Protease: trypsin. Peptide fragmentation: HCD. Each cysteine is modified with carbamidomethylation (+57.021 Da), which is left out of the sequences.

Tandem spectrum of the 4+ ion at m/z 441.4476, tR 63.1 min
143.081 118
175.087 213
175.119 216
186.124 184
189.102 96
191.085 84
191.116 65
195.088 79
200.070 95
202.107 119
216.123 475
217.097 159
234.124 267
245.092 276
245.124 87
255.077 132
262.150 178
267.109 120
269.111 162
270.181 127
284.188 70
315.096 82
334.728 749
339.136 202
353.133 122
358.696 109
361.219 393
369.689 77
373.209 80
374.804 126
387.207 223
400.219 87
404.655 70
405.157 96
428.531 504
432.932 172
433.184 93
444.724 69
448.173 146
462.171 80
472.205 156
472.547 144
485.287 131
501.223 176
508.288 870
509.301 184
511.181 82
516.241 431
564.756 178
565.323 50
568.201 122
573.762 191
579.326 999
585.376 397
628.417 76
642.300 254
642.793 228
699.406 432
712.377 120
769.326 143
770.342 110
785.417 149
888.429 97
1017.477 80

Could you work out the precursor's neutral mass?
(m/z − 1.00728) × 4 = 1761.761 Da.

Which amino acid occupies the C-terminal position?
Arginine (R)

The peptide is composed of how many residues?
A total of 15 residues.

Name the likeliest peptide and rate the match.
{"NFSMHEEDGHAFVSR": "99%"}

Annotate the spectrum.
175.119 = y1 | 195.088 = internal GH | 234.124 = a2 | 245.092 = b2-NH3 | 245.124 = y2-NH3 | 262.150 = y2 | 267.109 = internal HE | 358.696 = y6²⁺ | 361.219 = y3 | 387.207 = y7²⁺ | 428.531 = y11³⁺ | 444.724 = y8²⁺ | 472.205 = y12³⁺ | 501.223 = y13³⁺ | 508.288 = y4 | 511.181 = internal HEED | 564.756 = y10-H2O²⁺ | 573.762 = y10²⁺ | 579.326 = y5 | 642.300 = y11²⁺ | 888.429 = y8 | 1017.477 = y9

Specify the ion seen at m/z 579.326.
m/z: 579.326 | Ion: y5 | Description: the last 5 residues (AFVSR), charge 1+